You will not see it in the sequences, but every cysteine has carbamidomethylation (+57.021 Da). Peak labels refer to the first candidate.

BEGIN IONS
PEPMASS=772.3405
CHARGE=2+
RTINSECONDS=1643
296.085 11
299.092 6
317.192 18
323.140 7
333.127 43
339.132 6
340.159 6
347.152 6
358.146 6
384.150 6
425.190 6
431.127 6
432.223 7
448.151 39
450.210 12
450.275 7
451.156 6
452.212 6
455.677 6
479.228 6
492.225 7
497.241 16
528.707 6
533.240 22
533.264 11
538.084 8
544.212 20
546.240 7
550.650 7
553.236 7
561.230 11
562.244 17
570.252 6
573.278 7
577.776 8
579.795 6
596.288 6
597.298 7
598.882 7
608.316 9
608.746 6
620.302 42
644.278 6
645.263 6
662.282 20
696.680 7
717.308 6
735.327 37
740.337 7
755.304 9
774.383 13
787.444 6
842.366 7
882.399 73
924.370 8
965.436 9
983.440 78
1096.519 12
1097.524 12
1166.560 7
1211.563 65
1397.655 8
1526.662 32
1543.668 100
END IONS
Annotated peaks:
1543.668 precursor
983.440 y9
882.399 y8
1211.563 y11
333.127 b3
620.302 y6
448.151 b4
735.327 y7
533.240 a5
544.212 b5-NH3
662.282 b6
317.192 y3
1097.524 y10 isotope
1096.519 y10
533.264 y5
561.230 b5
965.436 y9-H2O
924.370 b8
432.223 y4
740.337 precursor-CH4SO^2
492.225 y9^2
384.150 b4-CH4SO
717.308 y7-H2O
431.127 b4-NH3
644.278 b6-H2O
645.263 b6-NH3
First choice: M(ox)GQDLTFDSTDAAR (prob. 0.99)
PTMs: oxidation on M1 | Calculated monoisotopic mass: 1542.6620 Da | Precursor error: +2.9 ppm | Backbone bonds with an ion: 9 of 13

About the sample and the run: Species: Caulobacter vibrioides NA1000. The sample: strain: NA1000; material: whole cells. Digestion enzyme: trypsin. Instrument for these spectra: timsTOF Pro.